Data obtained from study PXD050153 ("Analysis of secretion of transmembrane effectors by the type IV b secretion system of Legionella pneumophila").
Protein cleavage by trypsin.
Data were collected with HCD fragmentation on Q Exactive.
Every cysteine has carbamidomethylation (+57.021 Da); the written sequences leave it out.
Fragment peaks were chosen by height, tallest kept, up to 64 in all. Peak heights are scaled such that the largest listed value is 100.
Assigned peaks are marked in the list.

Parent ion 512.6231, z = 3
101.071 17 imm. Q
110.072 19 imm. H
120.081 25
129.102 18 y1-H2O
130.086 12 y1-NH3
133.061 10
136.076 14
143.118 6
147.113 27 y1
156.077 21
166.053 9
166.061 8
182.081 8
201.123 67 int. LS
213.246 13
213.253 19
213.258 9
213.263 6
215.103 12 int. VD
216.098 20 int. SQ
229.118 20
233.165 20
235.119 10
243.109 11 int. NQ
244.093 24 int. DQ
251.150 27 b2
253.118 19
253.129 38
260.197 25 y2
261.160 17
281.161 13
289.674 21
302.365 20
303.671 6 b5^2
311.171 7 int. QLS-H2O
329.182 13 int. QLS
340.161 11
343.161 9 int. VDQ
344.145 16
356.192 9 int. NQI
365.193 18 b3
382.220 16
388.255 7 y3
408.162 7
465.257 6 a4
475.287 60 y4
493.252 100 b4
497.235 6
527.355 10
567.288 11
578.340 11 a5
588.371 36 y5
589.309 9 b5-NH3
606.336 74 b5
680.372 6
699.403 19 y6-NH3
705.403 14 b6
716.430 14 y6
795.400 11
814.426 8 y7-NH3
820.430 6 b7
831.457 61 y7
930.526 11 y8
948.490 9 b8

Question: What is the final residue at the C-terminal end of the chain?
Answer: Lysine, K.

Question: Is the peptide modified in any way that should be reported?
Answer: No modification to report.

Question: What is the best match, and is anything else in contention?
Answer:
1. IHNQIVDQLSQIK | high, 99%